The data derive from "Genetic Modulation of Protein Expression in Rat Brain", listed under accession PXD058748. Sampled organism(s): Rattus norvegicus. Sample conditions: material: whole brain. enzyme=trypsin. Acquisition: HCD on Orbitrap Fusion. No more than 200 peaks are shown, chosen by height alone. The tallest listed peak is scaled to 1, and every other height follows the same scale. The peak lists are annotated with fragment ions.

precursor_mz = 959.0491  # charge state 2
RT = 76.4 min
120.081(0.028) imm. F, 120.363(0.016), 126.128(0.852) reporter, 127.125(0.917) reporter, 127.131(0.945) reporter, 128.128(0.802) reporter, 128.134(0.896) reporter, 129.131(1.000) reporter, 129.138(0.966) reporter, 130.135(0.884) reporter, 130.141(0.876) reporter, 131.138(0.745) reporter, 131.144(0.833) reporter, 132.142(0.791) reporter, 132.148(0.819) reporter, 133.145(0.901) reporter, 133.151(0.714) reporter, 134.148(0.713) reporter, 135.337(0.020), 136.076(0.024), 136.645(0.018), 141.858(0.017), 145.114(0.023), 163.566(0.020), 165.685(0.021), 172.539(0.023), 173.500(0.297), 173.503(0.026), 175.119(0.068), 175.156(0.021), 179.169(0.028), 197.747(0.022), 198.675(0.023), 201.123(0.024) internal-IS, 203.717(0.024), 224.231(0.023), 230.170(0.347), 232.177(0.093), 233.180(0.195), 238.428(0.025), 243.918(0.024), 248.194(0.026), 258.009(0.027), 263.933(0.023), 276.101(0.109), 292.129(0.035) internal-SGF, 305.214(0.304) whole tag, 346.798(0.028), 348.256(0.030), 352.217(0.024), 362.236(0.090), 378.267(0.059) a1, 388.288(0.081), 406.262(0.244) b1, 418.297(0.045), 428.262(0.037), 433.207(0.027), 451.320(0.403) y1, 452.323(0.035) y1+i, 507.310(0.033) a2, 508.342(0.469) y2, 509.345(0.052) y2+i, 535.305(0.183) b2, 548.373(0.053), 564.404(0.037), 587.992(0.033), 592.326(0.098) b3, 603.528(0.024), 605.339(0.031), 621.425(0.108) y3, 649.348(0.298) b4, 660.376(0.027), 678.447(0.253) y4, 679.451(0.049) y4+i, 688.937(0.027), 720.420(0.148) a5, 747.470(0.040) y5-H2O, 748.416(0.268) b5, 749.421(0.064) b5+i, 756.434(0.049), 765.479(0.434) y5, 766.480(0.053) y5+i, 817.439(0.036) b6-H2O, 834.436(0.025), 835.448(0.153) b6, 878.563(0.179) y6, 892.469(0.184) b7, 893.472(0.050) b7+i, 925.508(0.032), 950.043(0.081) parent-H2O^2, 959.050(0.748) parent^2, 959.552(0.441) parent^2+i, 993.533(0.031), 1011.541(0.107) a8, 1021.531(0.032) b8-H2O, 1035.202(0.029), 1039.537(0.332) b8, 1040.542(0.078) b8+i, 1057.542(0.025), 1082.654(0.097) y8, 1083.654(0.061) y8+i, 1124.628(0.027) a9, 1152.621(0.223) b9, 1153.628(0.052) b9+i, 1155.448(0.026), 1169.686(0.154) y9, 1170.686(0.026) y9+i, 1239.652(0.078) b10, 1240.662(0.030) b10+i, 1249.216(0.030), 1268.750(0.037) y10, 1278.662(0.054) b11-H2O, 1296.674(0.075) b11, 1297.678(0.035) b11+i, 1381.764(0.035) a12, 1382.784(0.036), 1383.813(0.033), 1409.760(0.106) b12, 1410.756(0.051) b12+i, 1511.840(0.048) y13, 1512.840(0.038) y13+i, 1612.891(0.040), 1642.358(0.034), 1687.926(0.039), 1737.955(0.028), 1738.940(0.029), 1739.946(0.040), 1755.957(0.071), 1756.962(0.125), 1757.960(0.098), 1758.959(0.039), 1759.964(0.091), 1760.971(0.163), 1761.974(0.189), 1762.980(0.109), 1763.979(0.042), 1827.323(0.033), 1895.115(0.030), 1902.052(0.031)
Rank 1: [+304.2071]-TEGGVSGFISGLGK[+304.2071] (0.99)
Calculated monoisotopic mass: 1916.0864 Da; Precursor error: -1.4 ppm; Intensity explained: 85%; Bonds covered: 13 of 13; Measured neutral mass: 1916.084 Da